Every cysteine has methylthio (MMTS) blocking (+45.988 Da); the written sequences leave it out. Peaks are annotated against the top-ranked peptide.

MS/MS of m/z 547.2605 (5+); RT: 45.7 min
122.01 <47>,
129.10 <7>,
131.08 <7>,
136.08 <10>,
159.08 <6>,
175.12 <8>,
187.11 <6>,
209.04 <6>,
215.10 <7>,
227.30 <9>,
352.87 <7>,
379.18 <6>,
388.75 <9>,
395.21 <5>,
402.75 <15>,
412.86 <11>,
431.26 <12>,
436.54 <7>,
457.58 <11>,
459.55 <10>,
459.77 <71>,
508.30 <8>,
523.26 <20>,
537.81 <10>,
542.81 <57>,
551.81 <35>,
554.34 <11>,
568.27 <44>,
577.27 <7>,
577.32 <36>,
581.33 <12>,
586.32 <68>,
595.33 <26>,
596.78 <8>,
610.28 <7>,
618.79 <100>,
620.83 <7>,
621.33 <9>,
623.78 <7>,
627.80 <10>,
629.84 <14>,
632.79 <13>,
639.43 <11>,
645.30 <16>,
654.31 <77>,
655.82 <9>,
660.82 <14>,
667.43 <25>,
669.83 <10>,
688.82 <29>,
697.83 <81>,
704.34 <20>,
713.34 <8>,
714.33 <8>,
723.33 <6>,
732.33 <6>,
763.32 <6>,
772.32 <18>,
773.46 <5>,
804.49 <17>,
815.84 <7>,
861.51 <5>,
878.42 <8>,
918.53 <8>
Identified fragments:
175.12  y1
395.21  y3
523.26  y4
568.27  y10^2
379.18  y10^3
618.79  y11^2
412.86  y11^3
654.31  y12^2
436.54  y12^3
697.83  y13^2
772.32  y14^2
815.84  y15^2
554.34  b5
667.43  b6
804.49  b7
402.75  b7^2
861.51  b8
431.26  b8^2
918.53  b9
459.77  b9^2
508.30  b10^2
551.81  b11^2
595.33  b12^2
669.83  b13^2
713.34  b14^2
610.28  y11-17^2
645.30  y12-18^2
688.82  y13-18^2
763.32  y14-18^2
542.81  b11-18^2
586.32  b12-18^2
660.82  b13-18^2
704.34  b14-18^2
639.43  a6
131.08  int. SA-28
159.08  int. SA
136.08  immonium Y
Hits:
1. RVLGQLHGGPSSCSATGT(-h2o)NRSDQYGR - 30%
2. RVLGQLHGGPSSCSATGTNRS(-h2o)DQYGR - 25%
3. RVLGQLHGGPSSCSATGTNRSD(-h2o)QYGR - 20%
4. RVLGQLHGGPSSCSAT(-h2o)GTNRSDQYGR - 10%
Same sequence; the site is what is uncertain.
Protein match: Protease 1 (P15636) | Position in protein: 409-434 | Taxon: Achromobacter lyticus | Neutral mass: 2731.266 Da

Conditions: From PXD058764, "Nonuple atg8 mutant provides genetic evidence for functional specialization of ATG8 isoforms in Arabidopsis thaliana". Sample origin: Arabidopsis thaliana. Conditions of this sample: strain: Col-0; material: seedlings, 7-day-old; extract: streptavidin pull-down of biotinylated proteins, on-bead trypsin digest. Peptides were produced with trypsin as the protease. The instrument was Orbitrap Exploris 480, and the fragmentation method was HCD.